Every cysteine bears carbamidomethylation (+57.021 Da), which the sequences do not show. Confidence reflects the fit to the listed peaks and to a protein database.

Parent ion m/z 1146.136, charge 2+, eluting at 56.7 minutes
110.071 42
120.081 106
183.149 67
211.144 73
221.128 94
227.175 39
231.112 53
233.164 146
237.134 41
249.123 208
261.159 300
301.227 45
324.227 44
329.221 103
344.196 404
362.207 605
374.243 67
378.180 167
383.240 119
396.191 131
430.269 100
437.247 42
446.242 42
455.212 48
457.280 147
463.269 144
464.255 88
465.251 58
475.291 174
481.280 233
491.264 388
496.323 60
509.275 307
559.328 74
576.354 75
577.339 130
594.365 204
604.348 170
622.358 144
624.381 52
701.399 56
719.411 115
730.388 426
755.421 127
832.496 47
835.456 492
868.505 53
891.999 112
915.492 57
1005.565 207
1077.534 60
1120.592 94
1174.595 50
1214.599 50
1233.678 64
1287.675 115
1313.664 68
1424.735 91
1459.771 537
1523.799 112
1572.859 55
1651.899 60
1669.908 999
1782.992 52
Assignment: LFTFLPLPEIDHIMQLHVK
How sure: 99%
Modifications: none; Calculated mass: 2290.2548 Da; Cleavages seen: 14 of 18; Order not fixed by the main ion series: L1-F2, P8-E9, H17-K19
Interpreted peaks:
- 1669.91: y14
- 362.21: b3
- 1459.77: y12
- 835.46: y14²⁺
- 730.39: y12²⁺
- 344.20: b3-H2O
- 491.26: b4-H2O
- 509.28: b4
- 261.16: b2
- 481.28: a4
- 249.12: internal FT
- 1005.57: y8
- 594.37: a5
- 604.35: b5-H2O
- 378.18: internal FTF-H2O
- 233.16: a2
- 622.36: b5
- 396.19: internal FTF
- 755.42: y6
- 383.24: y3
- 719.41: b6
- 892.00: y15²⁺
- 120.08: imm. F
- 221.13: internal FT-CO
- 1120.59: y9
- 211.14: internal LP
- 183.15: internal LP-CO
- 1233.68: y10
- 1651.90: y14-H2O
- 496.32: y4
- 701.40: b6-H2O
- 1572.86: y13
- 231.11: internal FT-H2O
- 868.51: y7
- 1782.99: y15
- 624.38: y5
- 455.21: internal PEID
- 832.50: b7
- 324.23: internal LPL
- 110.07: imm. H
- 237.13: internal HV

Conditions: This one is from Homo sapiens. Enzyme: trypsin. The fragmentation method was HCD.